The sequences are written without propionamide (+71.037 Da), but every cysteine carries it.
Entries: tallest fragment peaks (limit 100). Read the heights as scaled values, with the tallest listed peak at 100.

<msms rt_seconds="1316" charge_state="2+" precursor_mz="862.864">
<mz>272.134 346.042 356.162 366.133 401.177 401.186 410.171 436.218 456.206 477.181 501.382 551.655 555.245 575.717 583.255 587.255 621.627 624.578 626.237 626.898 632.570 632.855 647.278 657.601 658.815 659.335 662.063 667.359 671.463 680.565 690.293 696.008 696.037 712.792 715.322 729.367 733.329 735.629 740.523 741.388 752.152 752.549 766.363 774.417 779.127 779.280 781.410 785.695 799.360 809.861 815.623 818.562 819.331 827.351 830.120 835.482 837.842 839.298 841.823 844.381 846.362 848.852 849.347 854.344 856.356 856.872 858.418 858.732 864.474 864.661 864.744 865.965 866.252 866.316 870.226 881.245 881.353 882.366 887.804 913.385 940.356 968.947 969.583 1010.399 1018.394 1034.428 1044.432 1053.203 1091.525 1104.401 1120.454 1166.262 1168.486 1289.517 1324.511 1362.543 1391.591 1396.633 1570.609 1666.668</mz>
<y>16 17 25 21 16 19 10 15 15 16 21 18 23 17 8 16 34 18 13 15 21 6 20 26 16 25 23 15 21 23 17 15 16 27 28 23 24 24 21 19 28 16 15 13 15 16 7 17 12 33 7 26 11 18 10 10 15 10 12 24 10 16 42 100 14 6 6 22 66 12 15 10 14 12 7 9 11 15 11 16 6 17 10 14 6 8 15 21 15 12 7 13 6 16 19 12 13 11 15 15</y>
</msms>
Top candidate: RDEWQECPCSSSR 99%
Formula: C68H105N23O26S2
Monoisotopic mass: 1723.7043 Da
Intensity explained: 15%
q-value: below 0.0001
Taxon: Homo sapiens
Measured neutral mass: 1723.713 Da
Stretches of unproven order: R1-D2, P8-C9, S10-R13
Fragment ions:
- 436.218: y4
- 881.353: y7
- 1010.399: y8
- 272.134: b2
- 401.177: b3
- 587.255: b4
- 715.322: b5
- 1018.394: b7
- 1289.517: b9
- 690.293: y6-17
- 1120.454: y9-18
- 854.344: precursor-17(2+)

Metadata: The sample was sourced from Homo sapiens. The sample: material: cerebral cortex; clinical group: chronic traumatic encephalopathy; extract: sarkosyl-insoluble fraction. The digest was prepared with trypsin. These spectra were measured on timsTOF Pro.